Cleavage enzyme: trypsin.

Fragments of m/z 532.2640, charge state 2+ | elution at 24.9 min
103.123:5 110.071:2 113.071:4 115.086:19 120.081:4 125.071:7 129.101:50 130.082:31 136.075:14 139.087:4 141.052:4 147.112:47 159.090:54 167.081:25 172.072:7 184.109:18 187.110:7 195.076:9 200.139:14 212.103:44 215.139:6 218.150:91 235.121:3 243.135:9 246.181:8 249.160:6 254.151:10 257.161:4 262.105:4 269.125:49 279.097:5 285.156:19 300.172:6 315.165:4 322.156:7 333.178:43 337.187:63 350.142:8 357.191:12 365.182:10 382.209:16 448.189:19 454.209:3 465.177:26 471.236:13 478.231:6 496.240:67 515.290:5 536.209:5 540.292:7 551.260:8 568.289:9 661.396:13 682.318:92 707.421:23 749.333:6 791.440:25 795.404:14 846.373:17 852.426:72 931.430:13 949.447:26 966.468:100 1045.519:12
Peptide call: PNGLWYDAK, probability 99%
Modifications: none
Calculated monoisotopic mass: 1062.5134 Da
Intensity explained: 73%
Backbone bonds with an ion: 8 of 8
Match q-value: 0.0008
Observed mass: 1062.513 Da
Cleavage: one end was not made by the enzyme
Order taken from the database: none
Ion assignments:
ion	m/z
y1	147.112
y2	218.150
y3	333.178
y4	496.240
y5	682.318
y6	795.404
y7	852.426
y8	966.468
b2	212.103
b3	269.125
b4	382.209
b5	568.289
b7	846.373
y1-H2O	129.101
y2-H2O	200.139
y3-H2O	315.165
y4-H2O	478.231
y8-NH3	949.447
b2-NH3	195.076
b4-NH3	365.182
b5-NH3	551.260
a2	184.109
a5	540.292
NG internal	172.072
YD internal	279.097
NGL internal	285.156
LW internal	300.172
GLW internal	357.191
WYD internal	465.177
NGLW internal	471.236
Imm-Y	136.075
Imm-W	159.090